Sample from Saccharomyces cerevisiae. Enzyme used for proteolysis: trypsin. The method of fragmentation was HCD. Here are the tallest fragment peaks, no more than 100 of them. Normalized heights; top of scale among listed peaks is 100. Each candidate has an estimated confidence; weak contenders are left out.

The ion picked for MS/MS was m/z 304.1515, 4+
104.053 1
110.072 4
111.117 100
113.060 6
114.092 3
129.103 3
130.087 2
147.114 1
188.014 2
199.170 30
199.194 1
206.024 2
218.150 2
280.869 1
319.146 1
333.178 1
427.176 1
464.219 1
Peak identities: [(104.053, "imm(M)"), (110.072, "imm(H)"), (129.103, "y1-H2O+"), (130.087, "y1-NH3+"), (147.114, "y1+"), (333.178, "y3+"), (464.219, "y4+")]
Proposed peptide: ITHNFHMGEK - fairly confident, 90%
Mods: none; Precursor mass error: +4.9 ppm; Explained intensity: 9%; Backbone bonds with an ion: 3 of 9; Protein: Putative mitochondrial cysteine synthase (MCY1, P53206); Residues: 298-307; Stretches of unproven order: I1-H6, G8-E9